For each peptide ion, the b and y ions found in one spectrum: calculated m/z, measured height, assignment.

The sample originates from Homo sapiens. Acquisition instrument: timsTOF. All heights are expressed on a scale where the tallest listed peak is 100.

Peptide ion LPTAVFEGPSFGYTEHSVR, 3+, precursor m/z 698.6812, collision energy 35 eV
383.229 53 b4 | 446.220 66 y7++ |
482.297 90 b5 | 498.278 46 y4 |
548.265 88 y9++ | 627.321 52 y5 |
668.818 49 y12++ | 728.369 72 y6 |
733.339 78 y13++ | 758.408 24 b7 |
806.873 33 y14++ | 856.407 60 y15++ |
891.432 21 y7 | 948.453 44 y8 |
990.976 100 y18++ | 999.515 82 b10 |
1095.522 11 y9

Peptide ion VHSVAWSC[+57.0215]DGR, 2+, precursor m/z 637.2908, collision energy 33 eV
232.140 51 y2 | 237.135 30 b2 |
324.167 20 b3 | 347.167 41 y3 |
423.235 38 b4 | 494.272 66 b5 |
507.198 22 y4 | 594.230 25 y5 |
680.352 21 b6 | 767.383 39 b7 |
780.309 52 y6 | 851.346 87 y7 |
927.414 16 b8 | 950.415 49 y8 |
1037.447 100 y9 | 1042.441 18 b9 |
1099.463 21 b10

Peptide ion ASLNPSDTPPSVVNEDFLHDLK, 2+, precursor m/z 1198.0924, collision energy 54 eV
386.203 11 b4 | 483.256 61 b5 |
512.283 69 y4 | 570.288 100 b6 |
625.367 82 y5 | 685.315 35 b7 |
772.435 44 y6 | 786.363 63 b8 |
1130.548 44 y9 | 1229.616 46 y10

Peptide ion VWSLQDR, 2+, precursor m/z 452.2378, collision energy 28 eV
286.155 19 b2 | 290.146 47 y2 |
373.187 46 b3 | 418.204 19 y3 |
531.289 29 y4 | 618.321 100 y5 |
804.400 29 y6

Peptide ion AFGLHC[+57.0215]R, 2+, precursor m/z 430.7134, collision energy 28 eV
276.134 93 b3 | 335.150 67 y2 |
472.209 41 y3 | 585.293 34 y4 |
642.314 100 y5 | 789.382 28 y6

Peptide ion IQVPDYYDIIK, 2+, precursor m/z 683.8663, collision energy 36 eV
242.150 100 b2 | 341.218 47 b3 |
488.308 64 y4 | 651.371 28 y5 |
716.361 42 b6 | 814.435 69 y6 |
929.461 16 y7 | 1026.514 98 y8 |
1125.583 83 y9 | 1220.620 20 b10 |
1253.641 36 y10

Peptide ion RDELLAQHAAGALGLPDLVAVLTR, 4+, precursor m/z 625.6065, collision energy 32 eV
389.251 19 y3 | 482.254 11 b8++ |
488.319 30 y4 | 492.298 32 y9++ |
517.773 42 b9++ | 553.291 29 b10++ |
559.356 27 y5 | 581.802 63 b11++ |
617.320 3 b12++ | 658.425 25 y6 |
673.862 32 b13++ | 698.383 24 b6 |
702.373 100 b14++ | 758.915 29 b15++ |
771.509 26 y7 | 826.442 15 b7 |
864.955 11 b17++ | 886.536 10 y8 |
963.501 3 b8 | 983.588 26 y9

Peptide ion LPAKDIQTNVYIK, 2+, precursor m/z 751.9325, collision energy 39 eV
211.144 67 b2 | 410.276 41 b4 |
525.303 47 b5 | 636.372 62 y5 |
638.387 19 b6 | 737.419 100 y6 |
766.446 36 b7 | 865.478 32 y7 |
1080.605 49 b10 | 1093.589 39 y9 |
1221.684 42 y10

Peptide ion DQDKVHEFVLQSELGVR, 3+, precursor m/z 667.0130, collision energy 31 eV
331.209 24 y3 | 359.120 30 b3 |
426.696 100 b7++ | 444.293 42 y4 |
451.259 46 y8++ | 500.230 50 b8++ |
549.764 51 b9++ | 573.336 36 y5 |
586.283 28 b5 | 606.306 50 b10++ |
660.367 41 y6 | 670.336 95 b11++ |
707.378 72 y12++ | 723.342 46 b6 |
756.912 54 y13++ | 778.373 56 b13++ |
788.426 87 y7 | 852.385 49 b7 |
878.473 54 y15++ | 901.510 81 y8 |
1000.579 31 y9 | 1098.521 25 b9

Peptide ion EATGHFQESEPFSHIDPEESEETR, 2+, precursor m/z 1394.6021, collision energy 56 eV
643.283 100 b6 | 750.326 73 y6 |
771.342 91 b7 | 976.422 67 y8 |
1091.449 48 y9 | 1204.533 100 y10

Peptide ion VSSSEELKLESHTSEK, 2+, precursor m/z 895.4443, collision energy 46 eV
817.369 97 y7 | 860.436 97 b8 |
930.453 100 y8 | 973.520 90 b9 |
1171.632 31 y10